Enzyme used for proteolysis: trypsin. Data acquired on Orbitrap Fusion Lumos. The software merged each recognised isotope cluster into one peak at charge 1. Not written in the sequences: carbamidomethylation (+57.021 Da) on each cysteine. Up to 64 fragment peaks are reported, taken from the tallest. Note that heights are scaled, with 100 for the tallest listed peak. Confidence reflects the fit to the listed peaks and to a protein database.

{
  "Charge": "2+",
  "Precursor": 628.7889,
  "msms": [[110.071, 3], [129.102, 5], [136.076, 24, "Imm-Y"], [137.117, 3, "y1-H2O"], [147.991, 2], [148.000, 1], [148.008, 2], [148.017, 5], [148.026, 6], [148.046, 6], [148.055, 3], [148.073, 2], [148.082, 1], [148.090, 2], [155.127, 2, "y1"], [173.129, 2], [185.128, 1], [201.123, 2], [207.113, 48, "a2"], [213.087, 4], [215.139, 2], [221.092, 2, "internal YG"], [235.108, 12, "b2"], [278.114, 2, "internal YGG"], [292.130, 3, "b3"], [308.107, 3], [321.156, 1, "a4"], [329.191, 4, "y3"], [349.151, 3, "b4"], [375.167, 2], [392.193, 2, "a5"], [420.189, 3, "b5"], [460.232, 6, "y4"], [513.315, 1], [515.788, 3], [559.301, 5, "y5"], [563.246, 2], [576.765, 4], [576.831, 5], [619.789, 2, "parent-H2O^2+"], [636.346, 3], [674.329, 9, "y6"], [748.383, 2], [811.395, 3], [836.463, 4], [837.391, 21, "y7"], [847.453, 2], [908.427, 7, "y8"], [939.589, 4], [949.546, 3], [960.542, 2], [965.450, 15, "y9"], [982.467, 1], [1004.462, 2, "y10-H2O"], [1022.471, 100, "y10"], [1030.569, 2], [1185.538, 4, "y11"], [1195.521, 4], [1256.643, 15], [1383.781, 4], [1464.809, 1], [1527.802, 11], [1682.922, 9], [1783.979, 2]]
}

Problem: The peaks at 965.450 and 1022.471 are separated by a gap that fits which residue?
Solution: With a residue mass of 57.021, glycine (G) matches the gap of 57.021.

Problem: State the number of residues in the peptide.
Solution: The peptide has 12 residues.

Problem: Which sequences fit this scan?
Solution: AYGGAYDVMSSK(+8.01)
Est. probability: 99%

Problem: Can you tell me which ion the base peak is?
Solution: Peak m/z 1022.471 -> y10: the last 10 residues (GGAYDVMSSK), charge 1+.

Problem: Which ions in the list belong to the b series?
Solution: b2, b3, b4 and b5.